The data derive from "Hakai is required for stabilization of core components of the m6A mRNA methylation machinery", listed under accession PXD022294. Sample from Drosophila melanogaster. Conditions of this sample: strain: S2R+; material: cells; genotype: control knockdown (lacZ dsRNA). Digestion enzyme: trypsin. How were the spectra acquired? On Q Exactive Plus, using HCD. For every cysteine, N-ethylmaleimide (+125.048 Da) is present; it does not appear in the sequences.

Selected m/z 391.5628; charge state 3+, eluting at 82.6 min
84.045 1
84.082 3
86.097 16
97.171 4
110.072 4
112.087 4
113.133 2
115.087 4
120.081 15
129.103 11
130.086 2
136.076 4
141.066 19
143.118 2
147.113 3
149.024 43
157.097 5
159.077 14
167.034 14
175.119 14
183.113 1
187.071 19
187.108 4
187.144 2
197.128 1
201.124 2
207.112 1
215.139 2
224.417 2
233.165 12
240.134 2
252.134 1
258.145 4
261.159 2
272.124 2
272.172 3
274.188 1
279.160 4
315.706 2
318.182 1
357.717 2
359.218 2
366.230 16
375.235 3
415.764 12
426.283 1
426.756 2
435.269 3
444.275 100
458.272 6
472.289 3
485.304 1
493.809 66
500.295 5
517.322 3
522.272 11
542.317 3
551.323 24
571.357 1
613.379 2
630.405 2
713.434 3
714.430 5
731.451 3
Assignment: ADVGVTLSVRR
ID confidence: 0.99
Modified residues: none
Error: -0.6 ppm
Intensity explained: 66%
Bond coverage: 8 of 10
Peak labels: 175.119 is y_1 | 517.322 is y_4 | 630.405 is y_5 | 315.706 is y_5++ | 731.451 is y_6 | 366.230 is y_6++ | 415.764 is y_7++ | 444.275 is y_8++ | 493.809 is y_9++ | 551.323 is y_10++ | 187.071 is b_2 | 500.295 is y_4-NH3 | 613.379 is y_5-NH3 | 714.430 is y_6-NH3 | 357.717 is y_6-NH3++ | 435.269 is y_8-H2O++ | 542.317 is y_10-H2O++ | 159.077 is a_2 | 258.145 is a_3 | 129.103 is int(VG-CO) | 157.097 is int(VG) | 183.113 is int(VT-H2O) | 187.108 is int(SV) | 187.144 is int(TL-CO) | 197.128 is int(TL-H2O) | 201.124 is int(VT) | 215.139 is int(TL) | 272.124 is int(DVG) | 86.097 is L/I immonium | 112.087 is R-NH3 immonium